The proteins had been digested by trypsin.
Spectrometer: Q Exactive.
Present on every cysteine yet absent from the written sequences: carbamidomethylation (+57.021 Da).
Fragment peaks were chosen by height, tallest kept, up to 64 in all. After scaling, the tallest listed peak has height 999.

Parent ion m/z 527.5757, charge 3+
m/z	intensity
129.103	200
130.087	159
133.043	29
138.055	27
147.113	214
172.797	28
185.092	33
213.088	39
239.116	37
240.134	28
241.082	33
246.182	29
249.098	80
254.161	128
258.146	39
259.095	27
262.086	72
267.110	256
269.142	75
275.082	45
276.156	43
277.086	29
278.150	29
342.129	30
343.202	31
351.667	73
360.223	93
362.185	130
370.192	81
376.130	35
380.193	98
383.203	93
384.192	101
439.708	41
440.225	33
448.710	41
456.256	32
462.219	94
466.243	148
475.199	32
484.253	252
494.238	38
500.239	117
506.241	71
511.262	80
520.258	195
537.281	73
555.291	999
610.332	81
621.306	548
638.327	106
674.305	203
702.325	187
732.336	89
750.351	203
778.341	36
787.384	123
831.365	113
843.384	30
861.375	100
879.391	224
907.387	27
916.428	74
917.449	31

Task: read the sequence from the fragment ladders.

The precursor ion (m/z 527.5757, charge 3+) has a neutral mass of 1579.705 Da.

The y series is read from the C-terminus and starts from water plus a proton (19.018):
y1 147.113: +128.095 = K
y2 246.182: +99.069 = V
y3 360.223: +114.041 = N
y4 520.258: +160.035 = C(+57.02)
y5 621.306: +101.048 = T
y6 750.351: +129.045 = E
y7 879.391: +129.040 = E
From the last y ion to the intact peptide (MH+): 701.32 = a gap, left open

b ions, from the N-terminus, starting at a proton (1.007):
b2 254.161: +253.154 = a gap consistent with P + R
b3 383.203: +129.042 = E
b4 484.253: +101.050 = T
b5 555.291: +71.038 = A
b6 702.325: +147.034 = M(+15.99)
b7 831.365: +129.040 = E

These singly charged ions give only part of the sequence: [253.154]ETAM[Oxidation]EETCNVK.

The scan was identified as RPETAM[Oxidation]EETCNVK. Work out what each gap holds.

Gap 253.154 -> RP (253.154)
The whole peptide comes to 1579.697 Da, against 1579.705 measured.

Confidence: secure
Peaks accounted for: 147.113 [y1], 246.182 [y2], 360.223 [y3], 520.258 [y4], 621.306 [y5], 750.351 [y6], 879.391 [y7], 254.161 [b2], 383.203 [b3], 484.253 [b4], 555.291 [b5], 278.150 [b5++], 702.325 [b6], 351.667 [b6++], 831.365 [b7], 129.103 [y1-H2O], 130.087 [y1-NH3], 343.202 [y3-NH3], 732.336 [y6-H2O], 861.375 [y7-H2O], 466.243 [b4-H2O], 537.281 [b5-H2O], 269.142 [b5-H2O++], 638.327 [b6-CH4SO], 456.256 [a4], 506.241 [prec-CH4SO+++], 241.082 [int(EE-H2O)], 259.095 [int(EE)], 262.086 [int(TC)], 275.082 [int(CN)], 277.086 [int(M[Oxidation]E)], 376.130 [int(TCN)], 475.199 [int(TCNV)], 133.043 [imm. C(cam)]